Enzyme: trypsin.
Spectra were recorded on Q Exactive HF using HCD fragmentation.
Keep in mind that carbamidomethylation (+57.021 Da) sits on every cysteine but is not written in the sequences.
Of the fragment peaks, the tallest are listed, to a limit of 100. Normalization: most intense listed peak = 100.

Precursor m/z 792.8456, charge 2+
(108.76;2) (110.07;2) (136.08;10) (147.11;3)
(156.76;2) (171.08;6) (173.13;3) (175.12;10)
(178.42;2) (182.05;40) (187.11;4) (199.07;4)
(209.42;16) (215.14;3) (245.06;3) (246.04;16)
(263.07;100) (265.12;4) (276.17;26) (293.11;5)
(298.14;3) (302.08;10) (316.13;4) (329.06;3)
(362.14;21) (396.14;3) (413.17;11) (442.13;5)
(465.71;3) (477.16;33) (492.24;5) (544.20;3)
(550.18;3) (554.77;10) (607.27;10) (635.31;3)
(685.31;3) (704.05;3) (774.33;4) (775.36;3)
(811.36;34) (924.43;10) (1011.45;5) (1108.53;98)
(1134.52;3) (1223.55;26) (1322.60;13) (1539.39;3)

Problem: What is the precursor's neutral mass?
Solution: That works out to 1583.677 Da: (m/z − 1.00728) × 2.

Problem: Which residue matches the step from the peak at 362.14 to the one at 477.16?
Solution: It works out to 115.02, which fits aspartate (D) (residue mass 115.03).

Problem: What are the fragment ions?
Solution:
- y1, 175.12
- y2, 276.17
- y4, 492.24
- y5, 607.27
- y7, 811.36
- y8, 924.43
- y9, 1011.45
- y10, 1108.53
- y10++, 554.77
- y11, 1223.55
- y12, 1322.60
- b2, 263.07
- b3, 362.14
- b4, 477.16
- b7, 774.33
- b2-CH4SO, 199.07
- b2-H2O, 245.06
- b3-CH4SO, 298.14
- b4-CH4SO, 413.17

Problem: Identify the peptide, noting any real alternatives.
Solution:
1) DM(ox)VDPSLGFDTDTR, confident, 99%

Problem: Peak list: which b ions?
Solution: b2, b3, b4 and b7.

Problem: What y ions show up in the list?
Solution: y1, y2, y4, y5, y7, y8, y9, y10, y11 and y12.

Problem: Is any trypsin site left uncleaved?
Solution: None.

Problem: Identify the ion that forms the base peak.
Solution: The signal at m/z 263.07 corresponds to b2, namely the first 2 residues (DM), charge 1+.